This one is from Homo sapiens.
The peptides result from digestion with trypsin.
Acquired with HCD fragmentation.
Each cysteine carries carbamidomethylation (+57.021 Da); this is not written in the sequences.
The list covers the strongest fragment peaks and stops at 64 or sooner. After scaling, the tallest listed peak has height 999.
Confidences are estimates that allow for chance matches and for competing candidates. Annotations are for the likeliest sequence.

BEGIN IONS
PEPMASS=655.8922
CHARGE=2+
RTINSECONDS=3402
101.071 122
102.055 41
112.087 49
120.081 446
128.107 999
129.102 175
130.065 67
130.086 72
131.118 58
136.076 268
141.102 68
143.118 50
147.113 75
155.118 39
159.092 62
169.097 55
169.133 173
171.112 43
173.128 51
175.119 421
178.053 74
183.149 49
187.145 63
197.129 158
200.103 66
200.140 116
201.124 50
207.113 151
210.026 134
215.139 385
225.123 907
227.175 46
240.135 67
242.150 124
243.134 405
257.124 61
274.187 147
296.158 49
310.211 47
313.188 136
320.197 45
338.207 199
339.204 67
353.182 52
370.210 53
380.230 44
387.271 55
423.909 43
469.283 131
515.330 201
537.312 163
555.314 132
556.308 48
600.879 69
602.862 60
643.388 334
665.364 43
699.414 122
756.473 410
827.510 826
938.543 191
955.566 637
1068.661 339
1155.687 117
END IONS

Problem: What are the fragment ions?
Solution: 175.119 y1 +R, 274.187 y2 +V, 387.271 y3 +L, 515.330 y4 +Q, 643.388 y5 +Q, 756.473 y6 +I, 827.510 y7 +A, 955.566 y8 +Q, 1068.661 y9 +L, 1155.687 y10 +S, 243.134 b2 +(+42.01)-IS, 555.314 b5 +LQA, 938.543 y8-NH3, 225.123 b2-H2O, 338.207 b3-H2O, 128.107 a1, 215.139 a2, 173.128 int SL-CO, 200.103 int QA, 201.124 int SL, 242.150 int LQ, 257.124 int QQ, 313.188 int LQA, 370.210 int IQQ, 101.071 Imm-Q, 112.087 Imm-R-NH3

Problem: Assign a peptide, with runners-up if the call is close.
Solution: (+42.01)-ISLQAIQQLVR, confident

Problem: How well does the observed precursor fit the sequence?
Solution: Compared with the calculated m/z (655.8932), the error amounts to -1.5 ppm.